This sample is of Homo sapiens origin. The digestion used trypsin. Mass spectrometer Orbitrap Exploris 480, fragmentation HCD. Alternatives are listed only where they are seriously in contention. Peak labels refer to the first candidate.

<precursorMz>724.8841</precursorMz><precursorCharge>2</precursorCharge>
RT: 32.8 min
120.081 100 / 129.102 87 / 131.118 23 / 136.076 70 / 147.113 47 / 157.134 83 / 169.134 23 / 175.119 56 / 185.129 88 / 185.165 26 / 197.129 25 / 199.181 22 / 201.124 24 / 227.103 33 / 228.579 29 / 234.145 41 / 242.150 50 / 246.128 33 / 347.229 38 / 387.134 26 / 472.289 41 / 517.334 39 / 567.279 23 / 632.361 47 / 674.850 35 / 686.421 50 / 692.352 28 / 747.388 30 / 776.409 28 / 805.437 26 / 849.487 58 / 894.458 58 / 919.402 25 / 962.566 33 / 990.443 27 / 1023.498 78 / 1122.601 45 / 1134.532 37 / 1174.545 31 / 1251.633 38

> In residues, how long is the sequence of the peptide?
13 residues.

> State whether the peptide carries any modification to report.
Yes, specifically deamidation on N8.

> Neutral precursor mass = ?
Evaluating 2 × (m/z − 1.00728) gives 1447.754 Da.

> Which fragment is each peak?
147.113 = y1 +K; 234.145 = y2 +S; 347.229 = y3 +L; 517.334 = y5 +AV; 632.361 = y6 +N(+0.98); 747.388 = y7 +D; 894.458 = y8 +F; 1023.498 = y9 +E; 185.129 = b2 +AL; 129.102 = y1-H2O; 1134.532 = y10-NH3; 567.279 = y10-H2O++; 157.134 = a2; 201.124 = internal LS; 242.150 = internal LQ; 120.081 = Imm-F

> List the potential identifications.
- ALLQEFDN(+0.98)AVLSK [99%]